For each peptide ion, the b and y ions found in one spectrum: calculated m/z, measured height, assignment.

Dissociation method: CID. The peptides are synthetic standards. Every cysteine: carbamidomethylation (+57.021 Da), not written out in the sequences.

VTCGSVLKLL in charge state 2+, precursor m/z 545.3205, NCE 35
201.123 <107> (b2)
245.186 <387> (y2)
336.736 <15> (y6++)
361.154 <42> (b3)
373.281 <399> (y3)
418.175 <138> (b4)
423.231 <244> (b8++)
445.262 <607> (y8++)
479.773 <999> (b9++)
486.365 <258> (y4)
495.786 <212> (y9++)
505.208 <59> (b5)
585.433 <89> (y5)
604.276 <129> (b6)
672.465 <97> (y6)
717.360 <394> (b7)
729.487 <263> (y7)
845.455 <759> (b8)
889.518 <383> (y8)
958.539 <446> (b9)
990.565 <32> (y9)

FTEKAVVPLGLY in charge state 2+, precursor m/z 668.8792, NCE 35
249.123 <11> (b2)
295.165 <26> (y2)
338.687 <4> (b6++)
352.187 <27> (y3)
378.166 <7> (b3)
388.221 <1> (b7++)
465.271 <14> (y4)
480.300 <75> (y9++)
493.289 <11> (b9++)
506.261 <15> (b4)
521.800 <137> (b10++)
544.821 <16> (y10++)
562.324 <999> (y5)
578.342 <399> (b11++)
595.345 <4> (y11++)
661.392 <23> (y6)
676.366 <234> (b6)
760.460 <10> (y7)
775.435 <939> (b7)
831.497 <12> (y8)
872.488 <13> (b8)
959.592 <13> (y9)
985.572 <87> (b9)
1042.593 <101> (b10)
1088.635 <22> (y10)
1155.677 <45> (b11)
1189.683 <2> (y11)

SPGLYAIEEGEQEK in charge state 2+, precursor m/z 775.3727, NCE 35
242.114 <85> (b3)
276.155 <22> (y2)
355.198 <162> (b4)
404.214 <59> (y3)
424.685 <1> (y7++)
481.227 <5> (y8++)
518.261 <231> (b5)
533.257 <75> (y4)
589.298 <212> (b6)
590.278 <432> (y5)
654.820 <10> (y11++)
683.330 <17> (y12++)
702.382 <333> (b7)
719.321 <357> (y6)
731.857 <182> (y13++)
831.425 <196> (b8)
848.363 <834> (y7)
960.467 <172> (b9)
961.447 <795> (y8)
1017.489 <58> (b10)
1032.484 <999> (y9)
1146.531 <86> (b11)
1195.548 <939> (y10)
1274.590 <43> (b12)
1308.632 <61> (y11)
1365.653 <93> (y12)
1403.633 <69> (b13)
1462.706 <6> (y13)

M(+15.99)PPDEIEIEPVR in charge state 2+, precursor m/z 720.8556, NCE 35
245.095 <44> (b2)
274.187 <7> (y2)
342.148 <72> (b3)
371.240 <340> (y3)
428.250 <3> (y7++)
457.175 <56> (b4)
492.772 <1> (y8++)
500.283 <348> (y4)
550.285 <16> (y9++)
586.218 <141> (b5)
598.812 <999> (y10++)
613.367 <244> (y5)
647.338 <328> (y11++)
699.302 <147> (b6)
742.409 <449> (y6)
828.344 <69> (b7)
855.493 <264> (y7)
941.428 <133> (b8)
984.536 <142> (y8)
1070.471 <189> (b9)
1099.563 <101> (y9)
1167.524 <3> (b10)
1196.616 <585> (y10)
1266.592 <47> (b11)
1293.668 <52> (y11)

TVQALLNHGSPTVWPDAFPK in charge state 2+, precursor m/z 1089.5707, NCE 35
329.182 <6> (b3)
391.234 <78> (y3)
400.219 <54> (b4)
462.271 <278> (y4)
511.275 <7> (b10++)
513.303 <62> (b5)
577.298 <46> (y5)
579.303 <17> (y10++)
610.325 <28> (b12++)
622.819 <28> (y11++)
626.387 <56> (b6)
651.330 <27> (y12++)
659.859 <13> (b13++)
674.351 <663> (y6)
719.859 <42> (y13++)
740.430 <58> (b7)
801.425 <27> (b15++)
833.423 <199> (y15++)
860.430 <748> (y7)
877.489 <283> (b8)
894.457 <91> (b17++)
925.483 <139> (y17++)
934.510 <241> (b9)
959.499 <205> (y8)
967.992 <67> (b18++)
989.513 <115> (y18++)
1016.518 <91> (b19++)
1021.543 <587> (b10)
1039.047 <101> (y19++)
1118.595 <44> (b11)
1157.599 <686> (y10)
1219.643 <104> (b12)
1244.631 <249> (y11)
1301.652 <698> (y12)
1318.711 <722> (b13)
1438.711 <401> (y13)
1504.791 <999> (b14)
1552.754 <352> (y14)
1601.844 <39> (b15)
1665.838 <161> (y15)
1716.870 <435> (b16)
1778.922 <29> (y16)
1787.907 <144> (b17)
1849.960 <37> (y17)
1934.976 <458> (b18)

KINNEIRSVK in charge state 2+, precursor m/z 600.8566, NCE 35
242.186 <19> (b2)
246.181 <6> (y2)
300.161 <3> (b5++)
301.703 <1> (y5++)
333.213 <29> (y3)
356.229 <14> (b3)
423.246 <10> (y7++)
434.754 <21> (b7++)
470.272 <20> (b4)
478.270 <54> (b8++)
480.267 <152> (y8++)
489.314 <53> (y4)
527.804 <402> (b9++)
536.809 <999> (y9++)
602.398 <2> (y5)
712.399 <22> (b6)
731.441 <50> (y6)
845.484 <60> (y7)
868.500 <26> (b7)
955.532 <18> (b8)
959.527 <219> (y8)
1054.600 <92> (b9)
1072.611 <116> (y9)

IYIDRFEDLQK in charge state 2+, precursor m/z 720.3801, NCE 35
275.171 <37> (y2)
277.155 <78> (b2)
331.187 <1> (b5++)
388.255 <327> (y3)
390.200 <13> (y6++)
390.239 <13> (b3)
404.721 <2> (b6++)
468.251 <80> (y7++)
469.243 <4> (b7++)
503.282 <120> (y4)
505.266 <30> (b4)
525.764 <11> (y8++)
526.756 <42> (b8++)
582.306 <76> (y9++)
583.298 <22> (b9++)
632.325 <27> (y5)
661.367 <63> (b5)
663.838 <56> (y10++)
779.393 <35> (y6)
808.435 <35> (b6)
935.495 <139> (y7)
937.478 <218> (b7)
1050.521 <51> (y8)
1052.505 <999> (b8)
1163.605 <86> (y9)
1165.589 <305> (b9)
1293.647 <333> (b10)
1326.669 <13> (y10)

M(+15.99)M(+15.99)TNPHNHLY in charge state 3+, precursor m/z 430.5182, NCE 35
182.081 <266> (y1)
295.078 <259> (b2)
295.165 <259> (y2)
342.167 <30> (y5++)
390.693 <201> (y6++)
396.126 <5> (b3)
447.714 <61> (y7++)
498.195 <999> (b8++)
498.238 <999> (y8++)
510.169 <50> (b4)
546.267 <174> (y4)
554.737 <480> (b9++)
571.756 <150> (y9++)
607.221 <8> (b5)
683.326 <19> (y5)
744.280 <4> (b6)
780.379 <34> (y6)
858.323 <9> (b7)
894.422 <2> (y7)
995.382 <3> (b8)
995.469 <3> (y8)

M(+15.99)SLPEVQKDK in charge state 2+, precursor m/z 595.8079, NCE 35
235.075 <217> (b2)
262.140 <39> (y2)
309.184 <12> (y5++)
348.159 <252> (b3)
390.235 <48> (y3)
422.232 <74> (y7++)
445.212 <17> (b4)
465.242 <20> (b8++)
478.774 <105> (y8++)
518.293 <68> (y4)
522.290 <60> (y9++)
522.755 <60> (b9++)
574.254 <165> (b5)
617.362 <63> (y5)
673.323 <27> (b6)
746.404 <37> (y6)
801.381 <36> (b7)
843.457 <999> (y7)
929.476 <356> (b8)
956.541 <78> (y8)
1043.573 <49> (y9)
1044.503 <85> (b9)

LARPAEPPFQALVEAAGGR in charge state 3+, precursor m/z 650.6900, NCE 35
185.128 <2> (b2)
216.122 <1> (y5++)
232.140 <32> (y2)
255.163 <5> (b5++)
289.162 <258> (y3)
319.685 <4> (b6++)
330.177 <9> (y7++)
341.230 <33> (b3)
360.199 <233> (y4)
368.211 <7> (b7++)
386.719 <16> (y8++)
416.737 <22> (b8++)
422.238 <15> (y9++)
431.236 <248> (y5)
438.282 <2> (b4)
486.267 <35> (y10++)
490.272 <56> (b9++)
554.301 <226> (b10++)
560.279 <442> (y6)
589.819 <569> (b11++)
608.328 <21> (y12++)
638.362 <188> (b6)
646.362 <5> (b12++)
656.854 <64> (y13++)
659.347 <384> (y7)
695.896 <826> (b13++)
721.375 <9> (y14++)
735.415 <9> (b7)
760.417 <453> (b14++)
772.431 <165> (y8)
795.936 <662> (b15++)
805.420 <73> (y16++)
831.454 <999> (b16++)
832.468 <334> (b8)
843.468 <126> (y9)
859.965 <236> (b17++)
883.471 <17> (y17++)
888.476 <56> (b18++)
918.989 <20> (y18++)
971.527 <31> (y10)
979.536 <31> (b9)
1107.595 <11> (b10)
1118.595 <6> (y11)
1178.632 <16> (b11)
1215.648 <5> (y12)
1291.716 <5> (b12)
1312.701 <1> (y13)

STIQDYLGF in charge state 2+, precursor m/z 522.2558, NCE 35
166.086 <425> (y1)
189.087 <3> (b2)
223.108 <59> (y2)
302.171 <8> (b3)
336.192 <47> (y3)
499.255 <288> (y4)
545.257 <52> (b5)
614.282 <73> (y5)
708.320 <34> (b6)
742.341 <19> (y6)
821.404 <76> (b7)
878.425 <999> (b8)